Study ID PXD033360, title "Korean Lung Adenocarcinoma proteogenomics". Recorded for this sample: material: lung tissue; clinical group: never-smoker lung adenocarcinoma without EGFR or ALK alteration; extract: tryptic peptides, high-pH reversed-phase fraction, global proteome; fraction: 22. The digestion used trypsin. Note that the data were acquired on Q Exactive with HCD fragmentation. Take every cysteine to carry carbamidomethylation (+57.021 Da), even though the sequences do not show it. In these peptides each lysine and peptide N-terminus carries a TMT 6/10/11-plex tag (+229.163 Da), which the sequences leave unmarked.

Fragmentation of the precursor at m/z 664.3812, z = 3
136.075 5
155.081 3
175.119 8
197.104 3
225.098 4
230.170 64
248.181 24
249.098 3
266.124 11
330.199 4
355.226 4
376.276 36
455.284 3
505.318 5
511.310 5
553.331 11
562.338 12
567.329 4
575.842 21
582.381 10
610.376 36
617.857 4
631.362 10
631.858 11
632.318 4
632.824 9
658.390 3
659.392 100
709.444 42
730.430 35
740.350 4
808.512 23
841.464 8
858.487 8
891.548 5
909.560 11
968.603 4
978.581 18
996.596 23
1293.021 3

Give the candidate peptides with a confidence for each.
PPSVVVTSHQAPGEK
Estimated probability: 0.99

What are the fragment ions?
mz,ion
155.081,int. PG
197.104,int. SH-CO
225.098,int. SH
230.170,whole tag
266.124,int. HQ
330.199,y4++
376.276,y1+
505.318,y2+
511.310,b3+
562.338,y3+
567.329,b9++
582.381,a4+
610.376,b4+
631.362,b10++
631.858,b10++ iso1
659.392,y4+
709.444,b5+
730.430,y5+
808.512,b6+
841.464,y6-NH3+
858.487,y6+
891.548,b7-H2O+
909.560,b7+
968.603,a8+
978.581,b8-H2O+
996.596,b8+